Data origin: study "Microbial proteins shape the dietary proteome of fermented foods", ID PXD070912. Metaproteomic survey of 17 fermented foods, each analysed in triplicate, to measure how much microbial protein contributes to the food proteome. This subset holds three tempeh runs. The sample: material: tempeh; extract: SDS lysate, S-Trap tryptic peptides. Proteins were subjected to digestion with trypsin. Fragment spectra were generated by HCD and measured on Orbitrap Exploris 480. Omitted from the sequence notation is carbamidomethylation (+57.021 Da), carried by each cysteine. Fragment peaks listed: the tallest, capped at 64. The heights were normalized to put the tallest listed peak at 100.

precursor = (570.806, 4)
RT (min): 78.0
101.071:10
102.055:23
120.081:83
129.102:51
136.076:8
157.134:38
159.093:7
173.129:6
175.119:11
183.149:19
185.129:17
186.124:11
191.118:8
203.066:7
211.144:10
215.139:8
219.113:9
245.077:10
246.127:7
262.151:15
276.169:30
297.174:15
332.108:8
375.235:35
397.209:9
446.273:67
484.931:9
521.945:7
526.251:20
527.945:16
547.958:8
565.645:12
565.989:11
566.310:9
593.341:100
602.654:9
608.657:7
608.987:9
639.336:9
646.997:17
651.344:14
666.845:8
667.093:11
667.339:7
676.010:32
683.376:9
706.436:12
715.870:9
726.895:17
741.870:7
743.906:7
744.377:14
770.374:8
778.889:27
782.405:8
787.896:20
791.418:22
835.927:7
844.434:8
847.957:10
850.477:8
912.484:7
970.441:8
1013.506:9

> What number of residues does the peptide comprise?
Length: 20 residues.

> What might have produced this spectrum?
GKLEKLFDQQNEGSIFAISR, probability 99%

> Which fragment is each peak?
101.071 Imm-Q
102.055 Imm-E
120.081 Imm-F
157.134 int(AI-CO)
175.119 y1
185.129 int(AI)
186.124 b2
191.118 int(FA-CO)
219.113 int(FA)
262.151 y2
297.174 y5²⁺
375.235 y3
446.273 y4
566.310 precursor-H2O⁴⁺
593.341 y5
651.344 b11²⁺
715.870 b12²⁺
744.377 b13²⁺
778.889 b14-H2O²⁺
787.896 b14²⁺
835.927 b15-NH3²⁺
844.434 b15²⁺
850.477 y8